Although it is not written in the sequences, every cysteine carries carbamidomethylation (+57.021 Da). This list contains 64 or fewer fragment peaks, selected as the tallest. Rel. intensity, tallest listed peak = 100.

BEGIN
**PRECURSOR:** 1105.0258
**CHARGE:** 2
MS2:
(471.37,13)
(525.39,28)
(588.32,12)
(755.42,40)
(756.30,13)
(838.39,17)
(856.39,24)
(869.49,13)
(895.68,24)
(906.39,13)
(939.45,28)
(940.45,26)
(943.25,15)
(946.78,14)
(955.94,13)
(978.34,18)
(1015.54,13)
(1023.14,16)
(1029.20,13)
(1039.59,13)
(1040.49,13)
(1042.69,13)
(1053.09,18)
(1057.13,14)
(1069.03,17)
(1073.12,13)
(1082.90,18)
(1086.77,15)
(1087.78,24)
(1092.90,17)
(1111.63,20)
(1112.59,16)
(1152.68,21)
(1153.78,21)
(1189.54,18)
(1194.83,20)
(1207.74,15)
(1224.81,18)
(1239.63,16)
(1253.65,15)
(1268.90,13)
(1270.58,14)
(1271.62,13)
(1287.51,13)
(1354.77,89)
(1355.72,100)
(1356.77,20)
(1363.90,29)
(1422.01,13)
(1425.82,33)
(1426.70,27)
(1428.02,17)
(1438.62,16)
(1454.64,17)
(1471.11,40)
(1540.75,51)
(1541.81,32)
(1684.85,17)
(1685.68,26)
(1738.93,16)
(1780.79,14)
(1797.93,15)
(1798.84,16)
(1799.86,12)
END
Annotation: 525.39 -> y5, 755.42 -> y7 +MV, 939.45 -> y9 +AI, 1152.68 -> y11 +NV, 1239.63 -> y12 +S, 1354.77 -> y13 +N[+0.9840], 1425.82 -> y14 +A, 1540.75 -> y15 +D, 1270.58 -> b11, 1454.64 -> b13 +AI, 1684.85 -> b15 +MV, 1797.93 -> b16 +L, 1780.79 -> b16-NH3, 1271.62 -> b11 iso1, 1426.70 -> y14 iso1, 1541.81 -> y15 iso1, 1798.84 -> b16 iso1
Suggested sequence: YEDNFDAN[+0.9840]SNVAIMVLPAPK
Match probability: 95%
PTMs: deamidation on N8
Precursor mass error: -1.7 ppm
Explained intensity: 35%
Cleavages seen: 9 of 19
Protein's organism: Ceratopteris richardii
Observed mass: 2208.037 Da

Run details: The material is from Ceratopteris richardii. Conditions of this sample: run type: fraction series; material: frond extract; extract: native extract, size exclusion chromatography. Cleaved with trypsin. Instrument = Orbitrap Fusion. Fragment tolerance: 0.5 m/z.